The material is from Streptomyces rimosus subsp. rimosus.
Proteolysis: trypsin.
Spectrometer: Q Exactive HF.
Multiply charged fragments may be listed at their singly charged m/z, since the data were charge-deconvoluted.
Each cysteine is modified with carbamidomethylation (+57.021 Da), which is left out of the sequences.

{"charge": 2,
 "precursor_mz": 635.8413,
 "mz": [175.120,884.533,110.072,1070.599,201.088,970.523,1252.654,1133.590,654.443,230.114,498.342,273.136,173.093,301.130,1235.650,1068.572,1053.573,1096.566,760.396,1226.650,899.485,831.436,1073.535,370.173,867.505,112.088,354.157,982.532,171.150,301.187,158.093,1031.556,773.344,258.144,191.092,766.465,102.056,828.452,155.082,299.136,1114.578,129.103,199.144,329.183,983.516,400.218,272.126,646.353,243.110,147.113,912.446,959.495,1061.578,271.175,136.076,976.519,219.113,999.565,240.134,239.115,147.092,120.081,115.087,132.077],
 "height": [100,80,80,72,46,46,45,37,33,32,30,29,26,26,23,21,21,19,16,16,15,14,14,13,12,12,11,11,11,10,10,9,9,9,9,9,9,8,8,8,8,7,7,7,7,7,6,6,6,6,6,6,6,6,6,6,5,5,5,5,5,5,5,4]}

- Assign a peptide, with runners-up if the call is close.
  1) AEADTERPLLR: 99%

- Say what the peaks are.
  102.056 (imm E) | 112.088 (imm R-NH3) | 158.093 (y1-NH3) | 173.093 (a2) | 175.120 (y1) | 201.088 (b2) | 271.175 (y2-NH3) | 272.126 (b3) | 498.342 (y4) | 654.443 (y5) | 766.465 (y6-NH3) | 773.344 (b7) | 867.505 (y7-NH3) | 884.533 (y7) | 982.532 (y8-NH3) | 999.565 (y8) | 1053.573 (y9-NH3) | 1068.572 (a10) | 1070.599 (y9) | 1096.566 (b10)

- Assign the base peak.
  Ion y1 is the peak at m/z 175.120: the last residue (R), charge 1+.